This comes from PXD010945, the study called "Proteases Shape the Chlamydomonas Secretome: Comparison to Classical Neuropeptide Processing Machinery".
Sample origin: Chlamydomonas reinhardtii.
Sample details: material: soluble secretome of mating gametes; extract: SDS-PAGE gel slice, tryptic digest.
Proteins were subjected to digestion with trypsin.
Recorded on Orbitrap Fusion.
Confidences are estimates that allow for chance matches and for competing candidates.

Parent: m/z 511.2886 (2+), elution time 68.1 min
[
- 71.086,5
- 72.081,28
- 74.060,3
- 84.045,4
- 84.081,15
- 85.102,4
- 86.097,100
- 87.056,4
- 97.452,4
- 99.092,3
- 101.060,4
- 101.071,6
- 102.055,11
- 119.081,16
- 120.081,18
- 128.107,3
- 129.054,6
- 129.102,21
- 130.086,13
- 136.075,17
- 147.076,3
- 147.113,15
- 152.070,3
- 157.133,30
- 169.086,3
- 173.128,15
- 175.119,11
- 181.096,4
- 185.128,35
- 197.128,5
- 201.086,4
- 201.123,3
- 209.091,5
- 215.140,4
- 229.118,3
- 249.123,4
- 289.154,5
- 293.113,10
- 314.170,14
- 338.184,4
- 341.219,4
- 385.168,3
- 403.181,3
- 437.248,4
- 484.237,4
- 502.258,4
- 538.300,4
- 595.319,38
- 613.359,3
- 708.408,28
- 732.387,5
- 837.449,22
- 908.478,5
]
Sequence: LAELGTVYR
Certainty: firm, 99%
Other contenders: none
Formula: C46H76N12O14
Theoretical neutral mass: 1020.5604 Da
Error: +2.2 ppm
Explained intensity: 65%
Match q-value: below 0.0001
Protein: threonine--tRNA ligase (CHLRE_10g421600v5, A0A2K3D985)
Location: 341-349
Protein's organism: Chlamydomonas reinhardtii
Measured neutral mass: 1020.563 Da
Residues whose order the peaks leave open: none
Labelled peaks: 86.097 is imm L/I; 595.319 is y5; 185.128 is b2; 157.133 is a2; 72.081 is imm V; 708.408 is y6; 837.449 is y7; 136.075 is imm Y; 173.128 is internal TV-CO; 314.170 is b3; 102.055 is imm E; 175.119 is y1; 908.478 is y8; 289.154 is y5-H2O^2; 338.184 is y2; 437.248 is y3; 84.045 is imm E-H2O; 201.086 is internal AE; 538.300 is y4; 201.123 is internal TV; 74.060 is imm T